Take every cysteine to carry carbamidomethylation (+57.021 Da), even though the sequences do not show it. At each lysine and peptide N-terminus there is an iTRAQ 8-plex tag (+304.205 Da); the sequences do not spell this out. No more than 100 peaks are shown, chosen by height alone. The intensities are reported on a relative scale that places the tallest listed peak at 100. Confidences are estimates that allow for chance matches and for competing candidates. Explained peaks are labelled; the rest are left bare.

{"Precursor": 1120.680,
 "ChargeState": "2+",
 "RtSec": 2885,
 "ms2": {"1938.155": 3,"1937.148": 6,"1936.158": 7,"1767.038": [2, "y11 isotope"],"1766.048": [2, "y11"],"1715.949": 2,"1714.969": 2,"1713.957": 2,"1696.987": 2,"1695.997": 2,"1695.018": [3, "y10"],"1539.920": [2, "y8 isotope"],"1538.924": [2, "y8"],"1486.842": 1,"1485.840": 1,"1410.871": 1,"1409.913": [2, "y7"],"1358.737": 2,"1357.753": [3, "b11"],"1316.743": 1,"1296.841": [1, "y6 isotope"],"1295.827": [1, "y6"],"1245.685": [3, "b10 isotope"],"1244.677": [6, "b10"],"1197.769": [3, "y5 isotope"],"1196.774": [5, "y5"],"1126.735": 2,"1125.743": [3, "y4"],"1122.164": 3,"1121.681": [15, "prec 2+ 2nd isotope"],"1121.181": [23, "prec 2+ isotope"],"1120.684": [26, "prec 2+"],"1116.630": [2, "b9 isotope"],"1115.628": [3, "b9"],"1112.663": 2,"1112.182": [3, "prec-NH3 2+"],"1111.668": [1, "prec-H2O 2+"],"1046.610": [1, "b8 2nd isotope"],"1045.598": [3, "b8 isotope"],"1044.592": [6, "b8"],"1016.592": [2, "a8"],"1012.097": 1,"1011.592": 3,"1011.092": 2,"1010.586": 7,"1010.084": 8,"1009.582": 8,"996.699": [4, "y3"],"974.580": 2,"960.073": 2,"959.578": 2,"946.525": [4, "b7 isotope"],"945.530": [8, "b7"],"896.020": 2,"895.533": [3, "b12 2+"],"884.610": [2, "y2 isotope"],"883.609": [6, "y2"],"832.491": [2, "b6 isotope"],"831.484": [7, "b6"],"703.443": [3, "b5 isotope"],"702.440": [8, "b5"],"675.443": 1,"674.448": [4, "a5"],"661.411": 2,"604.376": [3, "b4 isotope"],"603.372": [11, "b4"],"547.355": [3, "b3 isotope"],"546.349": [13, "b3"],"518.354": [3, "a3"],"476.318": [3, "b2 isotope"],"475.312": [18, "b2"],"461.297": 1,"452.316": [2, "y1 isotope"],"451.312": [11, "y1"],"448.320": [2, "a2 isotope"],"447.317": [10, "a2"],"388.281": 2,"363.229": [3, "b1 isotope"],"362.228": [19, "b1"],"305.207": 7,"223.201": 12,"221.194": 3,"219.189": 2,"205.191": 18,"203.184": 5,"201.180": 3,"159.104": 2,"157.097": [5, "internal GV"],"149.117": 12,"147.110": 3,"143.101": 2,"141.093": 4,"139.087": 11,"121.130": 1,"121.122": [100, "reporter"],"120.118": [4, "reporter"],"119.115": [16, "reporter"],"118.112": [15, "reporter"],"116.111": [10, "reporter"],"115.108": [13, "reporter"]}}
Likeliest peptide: GLAGVENVAELKK
Confidence in the match: near certain
Alternative assignments: none
Molecular formula: C79[13C]21H174N25[15N]3O28
Matched intensity: 72%
Cleavages seen: 12 of 12
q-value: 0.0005
Measured neutral mass: 2239.345 Da
Order taken from the database: none

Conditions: Organism(s): Sus scrofa domesticus. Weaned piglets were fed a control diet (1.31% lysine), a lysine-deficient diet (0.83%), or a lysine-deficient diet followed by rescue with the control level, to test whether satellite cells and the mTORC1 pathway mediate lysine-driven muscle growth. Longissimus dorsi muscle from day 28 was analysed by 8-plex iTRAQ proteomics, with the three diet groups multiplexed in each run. The peptides come from proteins digested with trypsin. Note that the data were acquired on Orbitrap Fusion with HCD fragmentation.